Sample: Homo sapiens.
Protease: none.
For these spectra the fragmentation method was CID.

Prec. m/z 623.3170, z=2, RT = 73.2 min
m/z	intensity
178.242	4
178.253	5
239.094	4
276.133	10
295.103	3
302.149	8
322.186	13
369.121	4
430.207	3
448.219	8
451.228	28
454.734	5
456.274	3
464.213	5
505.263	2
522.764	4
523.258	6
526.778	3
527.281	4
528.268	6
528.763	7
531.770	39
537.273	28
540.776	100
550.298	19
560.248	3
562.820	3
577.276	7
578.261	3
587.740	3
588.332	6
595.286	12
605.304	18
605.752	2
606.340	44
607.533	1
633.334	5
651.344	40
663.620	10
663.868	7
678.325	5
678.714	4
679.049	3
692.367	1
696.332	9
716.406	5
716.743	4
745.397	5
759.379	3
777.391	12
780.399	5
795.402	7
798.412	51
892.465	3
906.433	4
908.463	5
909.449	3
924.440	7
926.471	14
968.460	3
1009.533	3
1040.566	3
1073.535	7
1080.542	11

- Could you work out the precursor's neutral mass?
  From (m/z − 1.00728) × 2 we get 1244.619 Da.

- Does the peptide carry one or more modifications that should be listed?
  The answer is no.

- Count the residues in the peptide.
  Length: 10 residues.

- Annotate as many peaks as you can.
  276.13: int FQ, 302.15: b3-H2O, 322.19: y2, 430.21: b4-H2O, 448.22: b4, 451.23: y3, 454.73: y7-H2O++, 528.27: y8-H2O++, 528.76: y8-NH3++, 531.77: b9-H2O++, 537.27: y8++, 540.78: b9++, 550.30: y4, 577.28: b5-H2O, 578.26: b5-NH3, 595.29: b5, 633.33: y5-H2O, 651.34: y5, 678.33: b6-H2O, 696.33: b6, 777.39: b7-H2O, 780.40: y6-H2O, 795.40: b7, 798.41: y6, 906.43: b8-H2O, 908.46: y7-H2O, 909.45: y7-NH3, 924.44: b8, 926.47: y7, 1073.54: y8, 1080.54: b9

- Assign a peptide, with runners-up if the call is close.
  {"ATFQFTVERF": "99%"}

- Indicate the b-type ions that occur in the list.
  b4, b5, b6, b7, b8 and b9.

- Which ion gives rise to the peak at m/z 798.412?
  Assignment for m/z 798.412: y6, i.e. the last 6 residues (FTVERF), charge 1+.